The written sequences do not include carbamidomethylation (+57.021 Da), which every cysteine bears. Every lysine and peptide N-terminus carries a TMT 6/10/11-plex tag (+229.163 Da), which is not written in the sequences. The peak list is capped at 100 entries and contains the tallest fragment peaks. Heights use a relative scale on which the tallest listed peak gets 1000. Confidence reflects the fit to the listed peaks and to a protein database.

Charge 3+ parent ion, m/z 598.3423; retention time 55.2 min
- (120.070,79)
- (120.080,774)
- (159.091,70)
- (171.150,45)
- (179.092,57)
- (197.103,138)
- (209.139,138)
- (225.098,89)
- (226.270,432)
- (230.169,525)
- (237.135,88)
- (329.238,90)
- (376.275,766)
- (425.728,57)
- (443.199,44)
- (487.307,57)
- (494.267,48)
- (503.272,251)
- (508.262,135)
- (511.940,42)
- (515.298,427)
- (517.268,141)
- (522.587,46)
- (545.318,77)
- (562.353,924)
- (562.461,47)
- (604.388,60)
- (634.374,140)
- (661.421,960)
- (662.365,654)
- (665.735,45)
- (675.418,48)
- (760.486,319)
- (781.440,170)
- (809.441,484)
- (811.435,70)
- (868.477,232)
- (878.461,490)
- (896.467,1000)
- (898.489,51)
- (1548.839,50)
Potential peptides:
1. VGEFFSHVVWK | 99%
Monoisotopic mass: 1792.0078 Da; Mass error: -1.5 ppm; Share of listed intensity explained: 86%; Backbone bonds with an ion: 9 of 10; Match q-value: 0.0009; Measured neutral mass: 1792.005 Da
Peak identities: imm(F) at 120.080, imm(W) at 159.091, internal SH-CO at 197.103, internal HV-CO at 209.139, internal SH at 225.098, whole tag at 230.169, internal HV at 237.135, b1 at 329.238, y1 at 376.275, a3 at 487.307, b7-H2O(2+) at 508.262, b3 at 515.298, b7(2+) at 517.268, y2-NH3 at 545.318, y2 at 562.353, a4 at 634.374, y3 at 661.421, b4 at 662.365, y4 at 760.486, a5 at 781.440, b5 at 809.441, a6 at 868.477, b6-H2O at 878.461, b6 at 896.467

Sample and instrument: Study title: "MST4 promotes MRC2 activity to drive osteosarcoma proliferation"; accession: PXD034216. Source species: Homo sapiens. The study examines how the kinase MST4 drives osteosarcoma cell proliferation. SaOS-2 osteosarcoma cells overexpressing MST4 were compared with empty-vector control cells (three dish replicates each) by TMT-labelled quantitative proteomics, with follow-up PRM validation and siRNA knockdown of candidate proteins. Recorded for this sample: strain: SaOS-2; material: osteosarcoma cells; tmt mix: MST4 overexpression and empty vector control, three replicates each. For digestion, trypsin was used. Mass spectrometer: Orbitrap Fusion. Fragmentation method: HCD.